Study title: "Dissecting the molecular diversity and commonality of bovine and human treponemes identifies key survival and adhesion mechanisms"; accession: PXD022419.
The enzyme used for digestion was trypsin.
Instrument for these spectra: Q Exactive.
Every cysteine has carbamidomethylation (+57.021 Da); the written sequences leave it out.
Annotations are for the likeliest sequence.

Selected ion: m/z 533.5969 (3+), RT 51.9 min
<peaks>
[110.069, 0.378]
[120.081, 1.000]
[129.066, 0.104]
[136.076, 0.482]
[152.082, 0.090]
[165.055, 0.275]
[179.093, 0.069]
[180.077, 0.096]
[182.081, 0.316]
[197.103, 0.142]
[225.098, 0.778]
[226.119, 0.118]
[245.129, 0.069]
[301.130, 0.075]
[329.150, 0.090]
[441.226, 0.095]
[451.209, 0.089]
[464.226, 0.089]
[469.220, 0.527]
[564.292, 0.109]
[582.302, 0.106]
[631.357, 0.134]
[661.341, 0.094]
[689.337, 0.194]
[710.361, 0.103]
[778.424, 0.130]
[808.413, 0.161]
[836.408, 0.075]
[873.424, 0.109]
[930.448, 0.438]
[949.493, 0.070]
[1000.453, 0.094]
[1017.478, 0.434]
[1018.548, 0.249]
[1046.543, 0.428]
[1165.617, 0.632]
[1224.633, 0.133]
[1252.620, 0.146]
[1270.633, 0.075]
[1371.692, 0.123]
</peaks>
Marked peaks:
  182.081 y1
  329.150 y2
  710.361 y5
  873.424 y6
  930.448 y7
  1017.478 y8
  225.098 b2
  469.220 b4
  582.302 b5
  1270.633 b11
  1000.453 y8-NH3
  451.209 b4-H2O
  564.292 b5-H2O
  1252.620 b11-H2O
  197.103 a2
  441.226 a4
  226.119 int. PQ
  245.129 int. PF
  464.226 int. SGYR
  110.069 imm(H)
  120.081 imm(F)
  136.076 imm(Y)
Match: HSPFLSGYRPQFY
How sure: very strong
Lower-ranked matches: none found
Modifications: none | Intensity explained: 65% | Bonds covered: 8 of 12 | Neutral mass: 1597.769 Da